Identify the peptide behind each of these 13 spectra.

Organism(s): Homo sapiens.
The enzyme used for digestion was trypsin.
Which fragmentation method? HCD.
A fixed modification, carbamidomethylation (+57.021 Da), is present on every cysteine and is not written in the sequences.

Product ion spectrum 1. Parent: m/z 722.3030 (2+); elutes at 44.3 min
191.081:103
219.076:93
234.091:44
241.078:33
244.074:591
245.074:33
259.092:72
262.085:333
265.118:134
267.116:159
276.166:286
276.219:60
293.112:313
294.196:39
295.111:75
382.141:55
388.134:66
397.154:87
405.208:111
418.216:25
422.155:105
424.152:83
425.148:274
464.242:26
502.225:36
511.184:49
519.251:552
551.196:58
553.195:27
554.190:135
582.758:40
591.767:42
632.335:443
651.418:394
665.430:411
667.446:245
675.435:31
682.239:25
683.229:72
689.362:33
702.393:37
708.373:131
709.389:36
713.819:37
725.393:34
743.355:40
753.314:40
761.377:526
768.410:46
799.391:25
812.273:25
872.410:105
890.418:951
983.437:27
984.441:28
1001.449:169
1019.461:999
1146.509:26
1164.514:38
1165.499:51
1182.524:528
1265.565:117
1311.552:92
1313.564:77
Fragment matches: y2 (276.17); y3 (405.21); y4 (519.25); y5 (632.34); y6 (761.38); y7 (890.42); y8 (1019.46); y9 (1182.52); y9++ (591.77); y10 (1313.56); b2 (262.09); b3 (425.15); b4 (554.19); b5 (683.23); b6 (812.27); y4-NH3 (502.23); y7-H2O (872.41); y8-H2O (1001.45); y9-H2O (1164.51); y9-NH3 (1165.50); y9-H2O++ (582.76); b2-H2O (244.07); a2 (234.09); a3 (397.15); EE internal (259.09); YE-CO internal (265.12); MY-CO internal (267.12); YE internal (293.11); MY internal (295.11); EEE internal (388.13); YEE internal (422.16); MYE internal (424.15); YEEE internal (551.20); MYEE internal (553.20)
Rank 1: [Carbamyl]-SMYEEEINETR (99%)
Theoretical neutral mass: 1442.5984 Da
From protein: Lamin-B1 (LMNB1, P20700)
Location: 210-220

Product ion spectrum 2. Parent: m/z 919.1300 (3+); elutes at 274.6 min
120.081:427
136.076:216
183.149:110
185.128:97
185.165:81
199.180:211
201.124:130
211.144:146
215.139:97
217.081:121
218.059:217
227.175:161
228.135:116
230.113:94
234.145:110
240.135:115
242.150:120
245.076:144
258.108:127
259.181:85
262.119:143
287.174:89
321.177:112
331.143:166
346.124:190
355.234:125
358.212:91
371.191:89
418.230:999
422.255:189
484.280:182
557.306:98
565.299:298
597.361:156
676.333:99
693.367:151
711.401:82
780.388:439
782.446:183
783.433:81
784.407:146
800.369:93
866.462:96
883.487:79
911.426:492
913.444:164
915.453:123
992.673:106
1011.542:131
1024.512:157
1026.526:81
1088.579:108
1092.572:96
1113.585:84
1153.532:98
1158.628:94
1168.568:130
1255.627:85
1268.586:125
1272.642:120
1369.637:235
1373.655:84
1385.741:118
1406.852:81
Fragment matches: y2 (234.15); y3 (321.18); y4 (418.23); y5 (565.30); y7 (780.39); y8 (911.43); y9 (1024.51); y11 (1268.59); y12 (1369.64); b2 (227.18); b3 (355.23); b4 (484.28); b5 (597.36); b6 (711.40); b7 (782.45); b8 (883.49); b9 (1011.54); b10 (1158.63); b12 (1385.74); y6-NH3 (676.33); b8-NH3 (866.46); b11-NH3 (1255.63); a2 (199.18); IT internal (215.14); TD internal (217.08); LN internal (228.14); TQ internal (230.11); LQ internal (242.15); DE internal (245.08); QE internal (258.11); FN internal (262.12); TDE internal (346.12); LQE internal (371.19); F immonium (120.08)
Rank 1: LLQELNATQFNITDEIMSQFPSSK isolated at M+1 (90%)
Theoretical neutral mass: 2753.3582 Da
From protein: Transforming growth factor beta-1-induced transcript 1 protein (TGFB1I1, O43294)
Location: 96-119

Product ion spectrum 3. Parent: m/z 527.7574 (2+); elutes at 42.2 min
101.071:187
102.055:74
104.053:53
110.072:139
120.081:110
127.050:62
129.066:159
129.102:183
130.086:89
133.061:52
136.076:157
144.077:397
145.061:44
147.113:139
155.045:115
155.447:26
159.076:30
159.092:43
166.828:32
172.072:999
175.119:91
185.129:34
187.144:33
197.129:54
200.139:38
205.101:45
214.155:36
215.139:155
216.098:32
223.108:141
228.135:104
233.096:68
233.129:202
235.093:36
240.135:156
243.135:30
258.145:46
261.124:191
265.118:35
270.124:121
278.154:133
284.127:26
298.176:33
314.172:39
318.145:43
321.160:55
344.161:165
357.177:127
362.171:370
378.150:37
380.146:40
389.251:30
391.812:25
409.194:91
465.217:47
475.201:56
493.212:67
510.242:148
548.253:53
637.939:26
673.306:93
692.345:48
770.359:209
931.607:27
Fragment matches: y1 (147.11); y2 (278.15); y3 (409.19); y4 (510.24); y5 (673.31); y6 (770.36); b1 (172.07); y1-H2O (129.10); y1-NH3 (130.09); y2-NH3 (261.12); y4-NH3 (493.21); a1 (144.08); TM-CO internal (205.10); TM internal (233.10); YT internal (265.12); PYT-H2O internal (344.16); PYT internal (362.17); Q immonium (101.07); M immonium (104.05); Y immonium (136.08)
Rank 1: [Carbamyl]-QIPYTMMK (99%)
Theoretical neutral mass: 1053.4987 Da
From protein: Solute carrier family 25 member 3 (SLC25A3, Q00325)
Location: 227-234

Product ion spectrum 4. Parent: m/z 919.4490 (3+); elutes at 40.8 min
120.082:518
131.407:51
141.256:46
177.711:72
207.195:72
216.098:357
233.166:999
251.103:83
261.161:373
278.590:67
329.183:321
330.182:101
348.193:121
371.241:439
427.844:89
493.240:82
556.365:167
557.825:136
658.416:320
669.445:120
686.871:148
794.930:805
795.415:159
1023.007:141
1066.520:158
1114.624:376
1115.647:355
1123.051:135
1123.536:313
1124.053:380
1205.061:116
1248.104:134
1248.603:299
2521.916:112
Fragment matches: y3 (371.24); y5 (556.37); y6 (669.45); y10 (1114.62); y10++ (557.83); y13++ (686.87); y19++ (1023.01); y20++ (1066.52); y21++ (1123.54); y22++ (1205.06); y23++ (1248.60); b2 (261.16); b3 (348.19); b3-H2O (330.18); b4-H2O (493.24); a2 (233.17); SY internal (251.10); F immonium (120.08)
Rank 1: FLSYNSGN[Deamidated]EEELSGNPGYQLGKPVR (85%); FLSYNSGNEEELSGN[Deamidated]PGYQLGKPVR (5%)
Too few site-determining ions to place the modification firmly.
Theoretical neutral mass: 2755.3089 Da
From protein: Tectonic-2 (TCTN2, Q96GX1)
Location: 422-446

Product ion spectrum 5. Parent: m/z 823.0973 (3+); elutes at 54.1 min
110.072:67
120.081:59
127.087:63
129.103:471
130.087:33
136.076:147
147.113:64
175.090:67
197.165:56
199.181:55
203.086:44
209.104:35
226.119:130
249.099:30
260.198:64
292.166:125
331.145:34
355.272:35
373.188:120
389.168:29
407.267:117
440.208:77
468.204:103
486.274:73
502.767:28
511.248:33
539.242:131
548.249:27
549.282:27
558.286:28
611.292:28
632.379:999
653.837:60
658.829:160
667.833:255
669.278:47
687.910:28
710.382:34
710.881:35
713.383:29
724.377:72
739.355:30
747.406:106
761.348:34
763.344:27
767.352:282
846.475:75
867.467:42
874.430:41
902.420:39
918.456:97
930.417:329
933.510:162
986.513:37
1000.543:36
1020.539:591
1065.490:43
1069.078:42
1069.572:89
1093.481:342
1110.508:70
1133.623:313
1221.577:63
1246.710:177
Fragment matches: y1 (147.11); y2 (260.20); y3 (407.27); y5 (632.38); y6 (747.41); y7 (846.48); y8 (933.51); y9 (1020.54); y10 (1133.62); y11 (1246.71); y12++ (687.91); y17++ (1000.54); y18++ (1069.08); b2 (203.09); b3 (331.15); b4 (468.20); b5 (539.24); b7 (767.35); b8 (930.42); b9 (1093.48); b10 (1221.58); b10++ (611.29); b11++ (667.83); b12++ (724.38); b16++ (918.46); y1-H2O (129.10); y1-NH3 (130.09); b11-H2O++ (658.83); a2 (175.09); a4 (440.21); a5 (511.25); a7 (739.36); a8 (902.42); a9 (1065.49); HA internal (209.10); PQ internal (226.12); YK internal (292.17); KLI internal (355.27); PQF internal (373.19); SSVD internal (389.17); PQFL internal (486.27); H immonium (110.07); F immonium (120.08); Y immonium (136.08); y18++ isotope (1069.57)
Rank 1: AMQHAEVYYKLISSVDPQFLK (99%)
Theoretical neutral mass: 2466.2617 Da
From protein: Protein PBDC1 (PBDC1, Q9BVG4)
Location: 43-63

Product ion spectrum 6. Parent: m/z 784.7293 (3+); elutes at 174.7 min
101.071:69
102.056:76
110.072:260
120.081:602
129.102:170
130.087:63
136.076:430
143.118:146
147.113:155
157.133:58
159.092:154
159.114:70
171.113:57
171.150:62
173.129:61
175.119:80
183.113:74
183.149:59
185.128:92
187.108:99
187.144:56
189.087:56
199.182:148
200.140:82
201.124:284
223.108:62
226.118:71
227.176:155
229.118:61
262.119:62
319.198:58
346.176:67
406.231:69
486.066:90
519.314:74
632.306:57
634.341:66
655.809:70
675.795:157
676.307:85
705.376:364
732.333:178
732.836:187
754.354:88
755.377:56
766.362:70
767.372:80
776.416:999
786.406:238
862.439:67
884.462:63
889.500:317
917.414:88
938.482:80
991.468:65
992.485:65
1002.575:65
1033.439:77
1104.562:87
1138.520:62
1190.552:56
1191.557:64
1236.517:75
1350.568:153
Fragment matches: y1 (147.11); y3 (319.20); y4 (406.23); y5 (519.31); y6 (634.34); y7 (705.38); y8 (776.42); y9 (889.50); y10 (1002.58); b2 (187.11); b7 (754.35); b8 (917.41); b11 (1236.52); b12 (1350.57); b12++ (675.80); b13++ (732.33); y1-H2O (129.10); y1-NH3 (130.09); y2-H2O (200.14); y2-NH3 (201.12); a2 (159.11); IA-CO internal (157.13); IA internal (185.13); ST internal (189.09); LI-CO internal (199.18); LI internal (227.18); DL internal (229.12); FN internal (262.12); E immonium (102.06); H immonium (110.07); F immonium (120.08); Y immonium (136.08); b13++ isotope (732.84)
Rank 1: VSMEGHLYN[Deamidated]GFNLIAADLSTAK (95%)
Theoretical neutral mass: 2351.1467 Da
From protein: Transport and Golgi organization protein 2 homolog (TANGO2, Q6ICL3)
Location: 109-130

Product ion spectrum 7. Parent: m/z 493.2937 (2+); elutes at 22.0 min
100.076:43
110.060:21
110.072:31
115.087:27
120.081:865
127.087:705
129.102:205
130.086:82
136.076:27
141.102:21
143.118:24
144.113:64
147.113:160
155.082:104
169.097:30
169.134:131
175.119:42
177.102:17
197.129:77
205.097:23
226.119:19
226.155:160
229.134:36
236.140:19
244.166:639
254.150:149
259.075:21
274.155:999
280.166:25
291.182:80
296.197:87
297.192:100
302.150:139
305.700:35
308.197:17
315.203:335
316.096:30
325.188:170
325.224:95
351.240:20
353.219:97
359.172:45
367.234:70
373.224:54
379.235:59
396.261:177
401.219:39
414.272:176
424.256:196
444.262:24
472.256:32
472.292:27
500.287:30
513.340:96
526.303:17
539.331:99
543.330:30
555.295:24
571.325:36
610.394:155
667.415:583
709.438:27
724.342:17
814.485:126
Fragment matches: y1 (147.11); y2 (244.17); y3 (315.20); y4 (414.27); y5 (513.34); y6 (610.39); y6++ (305.70); y7 (667.42); y8 (814.49); y1-H2O (129.10); y1-NH3 (130.09); y2-H2O (226.16); y3-H2O (297.19); y4-H2O (396.26); b2-NH3 (302.15); b3-NH3 (359.17); b5-NH3 (555.30); a1 (144.11); a2 (291.18); GP-CO internal (127.09); AP-CO internal (141.10); GP internal (155.08); AP internal (169.10); PV-CO internal (169.13); FG-CO internal (177.10); PV internal (197.13); FG internal (205.10); GPV internal (254.15); PVV internal (296.20); GPVV internal (353.22); PVVA internal (367.23); FGPV internal (401.22); F immonium (120.08)
Rank 1: [Carbamyl]-KFGPVVAPK (99%)
Theoretical neutral mass: 984.5757 Da
From protein: Zyxin (ZYX, Q15942)
Location: 25-33

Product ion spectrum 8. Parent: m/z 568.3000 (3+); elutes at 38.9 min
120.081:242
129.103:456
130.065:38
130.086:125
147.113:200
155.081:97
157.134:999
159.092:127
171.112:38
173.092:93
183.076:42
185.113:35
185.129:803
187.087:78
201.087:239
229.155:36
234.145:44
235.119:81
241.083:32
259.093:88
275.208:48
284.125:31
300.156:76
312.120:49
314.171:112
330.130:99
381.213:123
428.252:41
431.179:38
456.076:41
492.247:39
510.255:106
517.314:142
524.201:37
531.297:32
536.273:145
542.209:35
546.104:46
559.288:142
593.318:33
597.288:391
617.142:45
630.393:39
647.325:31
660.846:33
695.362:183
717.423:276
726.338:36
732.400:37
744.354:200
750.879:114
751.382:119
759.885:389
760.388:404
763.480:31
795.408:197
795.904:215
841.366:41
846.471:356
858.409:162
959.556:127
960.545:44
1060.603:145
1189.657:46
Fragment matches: y1 (147.11); y6 (732.40); y8 (959.56); y9 (1060.60); y10 (1189.66); y12++ (695.36); y13++ (759.89); y14++ (795.41); b2 (185.13); b3 (314.17); b7 (744.35); y1-H2O (129.10); y1-NH3 (130.09); y13-H2O++ (750.88); y13-NH3++ (751.38); b7-H2O (726.34); a2 (157.13); TA-H2O internal (155.08); TA internal (173.09); AE-H2O internal (183.08); AE internal (201.09); EE-H2O internal (241.08); EE internal (259.09); EAE-H2O internal (312.12); EAE internal (330.13); AEET internal (431.18); y13++ isotope (760.39); y14++ isotope (795.90)
Rank 1: LAEAEETARTAERQK (90%)
Theoretical neutral mass: 1701.8646 Da
From protein: Cell cycle and apoptosis regulator protein 2 (CCAR2, Q8N163)
Location: 868-882

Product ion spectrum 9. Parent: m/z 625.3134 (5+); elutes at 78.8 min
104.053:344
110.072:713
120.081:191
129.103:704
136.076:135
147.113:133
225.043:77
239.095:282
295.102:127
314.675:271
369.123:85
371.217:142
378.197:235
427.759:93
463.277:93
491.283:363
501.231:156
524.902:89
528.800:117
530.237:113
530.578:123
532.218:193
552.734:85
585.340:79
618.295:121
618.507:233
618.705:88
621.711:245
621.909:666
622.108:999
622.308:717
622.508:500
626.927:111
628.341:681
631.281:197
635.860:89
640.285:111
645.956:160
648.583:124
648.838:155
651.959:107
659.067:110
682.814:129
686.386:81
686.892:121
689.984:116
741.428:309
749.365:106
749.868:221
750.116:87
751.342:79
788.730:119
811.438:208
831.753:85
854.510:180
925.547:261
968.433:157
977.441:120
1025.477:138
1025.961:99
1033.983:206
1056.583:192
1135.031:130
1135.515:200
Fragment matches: y1 (147.11); y4 (378.20); y5 (491.28); y6 (628.34); y6++ (314.68); y7 (741.43); y7++ (371.22); y8 (854.51); y8++ (427.76); y9 (925.55); y9++ (463.28); y10 (1056.58); y10++ (528.80); y11++ (585.34); y12++ (635.86); y13++ (686.39); y15++ (811.44); y21+++ (788.73); b4 (532.22); b5 (631.28); b9++ (552.73); b11++ (682.81); b12++ (751.34); b12+++ (501.23); b13+++ (530.24); b16++ (977.44); b16+++ (651.96); b17++ (1033.98); b19++ (1135.03); y1-H2O (129.10); b16-H2O++ (968.43); b17-NH3++ (1025.48); p-H2O^5 (621.71); p-NH3^5 (621.91); M immonium (104.05); H immonium (110.07); F immonium (120.08); Y immonium (136.08); p-NH3^5 isotope (622.11); p-NH3^5 2nd isotope (622.31); p-NH3^5 3rd isotope (622.51); y13++ isotope (686.89)
Rank 1: KCNEVKDDDLFHSYTTIMALIHLGSSK (99%)
Theoretical neutral mass: 3121.5213 Da
From protein: F-box only protein 22 (FBXO22, Q8NEZ5)
Location: 377-403

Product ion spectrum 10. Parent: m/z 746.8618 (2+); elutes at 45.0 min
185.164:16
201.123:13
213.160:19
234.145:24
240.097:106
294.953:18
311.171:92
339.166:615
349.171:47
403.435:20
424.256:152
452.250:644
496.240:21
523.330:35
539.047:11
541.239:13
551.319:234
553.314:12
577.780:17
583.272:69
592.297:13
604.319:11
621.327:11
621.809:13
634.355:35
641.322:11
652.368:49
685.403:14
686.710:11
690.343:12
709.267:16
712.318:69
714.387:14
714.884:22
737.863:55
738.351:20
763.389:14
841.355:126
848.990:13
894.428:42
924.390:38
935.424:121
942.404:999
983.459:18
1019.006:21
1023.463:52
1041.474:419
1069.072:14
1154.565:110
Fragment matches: y2 (234.15); y3 (349.17); y4 (496.24); y5 (583.27); y6 (712.32); y7 (841.36); y8 (942.40); y9 (1041.47); y10 (1154.57); y10++ (577.78); b2 (240.10); b3 (339.17); b4 (452.25); b5 (551.32); b6 (652.37); y8-H2O (924.39); y9-H2O (1023.46); b6-H2O (634.36); a3 (311.17); a4 (424.26); p-H2O++ (737.86); p-NH3++ (738.35); VL-CO internal (185.16); VT internal (201.12); VL internal (213.16)
Rank 1: [Gln->pyro-Glu]-QQVLVTEESFDSK (99%)
Theoretical neutral mass: 1491.7093 Da
From protein: Threonylcarbamoyladenosine tRNA methylthiotransferase (CDKAL1, Q5VV42)
Location: 438-450

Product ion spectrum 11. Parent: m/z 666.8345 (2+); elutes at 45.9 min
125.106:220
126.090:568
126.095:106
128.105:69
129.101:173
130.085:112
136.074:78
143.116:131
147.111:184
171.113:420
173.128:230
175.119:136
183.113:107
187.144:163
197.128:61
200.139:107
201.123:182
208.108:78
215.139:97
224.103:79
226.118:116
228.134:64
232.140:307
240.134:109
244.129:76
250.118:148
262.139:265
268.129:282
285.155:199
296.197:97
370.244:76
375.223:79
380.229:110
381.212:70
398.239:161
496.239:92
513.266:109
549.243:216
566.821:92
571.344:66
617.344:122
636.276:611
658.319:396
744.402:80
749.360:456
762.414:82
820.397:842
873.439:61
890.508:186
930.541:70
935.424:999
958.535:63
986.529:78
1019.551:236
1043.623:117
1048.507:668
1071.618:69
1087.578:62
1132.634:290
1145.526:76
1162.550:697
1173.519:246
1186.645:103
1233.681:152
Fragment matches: y1 (175.12); y2 (232.14); y5 (549.24); y6 (636.28); y7 (749.36); y8 (820.40); y9 (935.42); y10 (1048.51); y11 (1162.55); b1 (171.11); b2 (285.16); b3 (398.24); b4 (513.27); y11-NH3 (1145.53); b2-NH3 (268.13); b3-H2O (380.23); b3-NH3 (381.21); b4-NH3 (496.24); a1 (143.12); a3 (370.24); p-NH3++ (658.32); LS-CO internal (173.13); LS-H2O internal (183.11); NI-CO internal (200.14); LS internal (201.12); NI internal (228.13)
Rank 1: [Acetyl]-KNIDALSGMEGR (99%)
Theoretical neutral mass: 1331.6503 Da
From protein: Troponin I, cardiac muscle (TNNI3, P19429)
Location: 193-204

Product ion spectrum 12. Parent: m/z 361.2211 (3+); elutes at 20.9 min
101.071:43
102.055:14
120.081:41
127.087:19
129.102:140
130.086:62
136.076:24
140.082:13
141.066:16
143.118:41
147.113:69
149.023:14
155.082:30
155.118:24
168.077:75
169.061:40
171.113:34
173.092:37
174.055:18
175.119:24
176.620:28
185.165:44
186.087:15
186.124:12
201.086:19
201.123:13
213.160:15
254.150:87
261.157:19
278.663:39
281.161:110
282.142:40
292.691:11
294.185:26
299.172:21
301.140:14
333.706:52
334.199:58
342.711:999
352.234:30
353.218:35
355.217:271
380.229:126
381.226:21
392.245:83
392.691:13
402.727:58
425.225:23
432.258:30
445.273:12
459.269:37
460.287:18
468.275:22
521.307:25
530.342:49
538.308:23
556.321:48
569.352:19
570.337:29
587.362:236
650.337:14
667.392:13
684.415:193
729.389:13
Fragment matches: y1 (147.11); y4 (530.34); y5 (587.36); y5++ (294.19); y6 (684.42); y6++ (342.71); y7++ (392.25); b2 (186.09); b3 (299.17); b9++ (468.28); y1-H2O (129.10); y1-NH3 (130.09); y5-NH3 (570.34); y6-NH3 (667.39); y6-NH3++ (334.20); b2-H2O (168.08); b2-NH3 (169.06); b3-H2O (281.16); b3-NH3 (282.14); b4-H2O (380.23); b8-H2O++ (402.73); b9-H2O++ (459.27); a1 (101.07); p-H2O+++ (355.22); PG-CO internal (127.09); GI-CO internal (143.12); PG internal (155.08); GI internal (171.11); IV-CO internal (185.17); IV internal (213.16); VPG internal (254.15); PGNR internal (425.23); PGNRL internal (538.31)
Rank 1: QGIVPGNRLK (99%)
Theoretical neutral mass: 1080.6404 Da
From protein: Breast cancer anti-estrogen resistance protein 1 (BCAR1, P56945)
Location: 52-61

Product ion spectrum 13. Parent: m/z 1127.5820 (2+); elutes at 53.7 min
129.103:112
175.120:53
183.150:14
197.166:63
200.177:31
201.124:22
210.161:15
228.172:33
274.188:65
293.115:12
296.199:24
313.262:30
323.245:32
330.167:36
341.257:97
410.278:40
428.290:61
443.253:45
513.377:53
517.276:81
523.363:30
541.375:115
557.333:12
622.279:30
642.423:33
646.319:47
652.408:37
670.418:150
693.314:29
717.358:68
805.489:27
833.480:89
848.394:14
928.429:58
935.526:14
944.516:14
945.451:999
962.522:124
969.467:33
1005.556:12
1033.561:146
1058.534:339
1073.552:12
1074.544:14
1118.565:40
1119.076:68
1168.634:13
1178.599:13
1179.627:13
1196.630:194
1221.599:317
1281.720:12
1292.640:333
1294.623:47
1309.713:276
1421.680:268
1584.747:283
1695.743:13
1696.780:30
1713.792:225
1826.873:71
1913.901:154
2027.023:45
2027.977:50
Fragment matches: y1 (175.12); y2 (274.19); y4 (517.28); y5 (646.32); y6 (717.36); y7 (848.39); y8 (945.45); y9 (1058.53); y10 (1221.60); y11 (1292.64); y12 (1421.68); y13 (1584.75); y14 (1713.79); y15 (1826.87); y16 (1913.90); b2 (228.17); b3 (341.26); b4 (428.29); b5 (541.38); b6 (670.42); b7 (833.48); b8 (962.52); b9 (1033.56); b10 (1196.63); b11 (1309.71); y8-NH3 (928.43); b2-H2O (210.16); b3-H2O (323.25); b4-H2O (410.28); b5-H2O (523.36); b6-H2O (652.41); b8-H2O (944.52); a2 (200.18); a3 (313.26); a5 (513.38); a6 (642.42); a7 (805.49); a10 (1168.63); a11 (1281.72); p-NH3++ (1119.08); IS internal (201.12); EY internal (293.12); SLE internal (330.17); ISLE internal (443.25)
Rank 1: KVISLEYEAYLPMAENEVR (99%)
Theoretical neutral mass: 2253.1351 Da
From protein: Molybdopterin synthase catalytic subunit (MOCS2, O96007)
Location: 86-104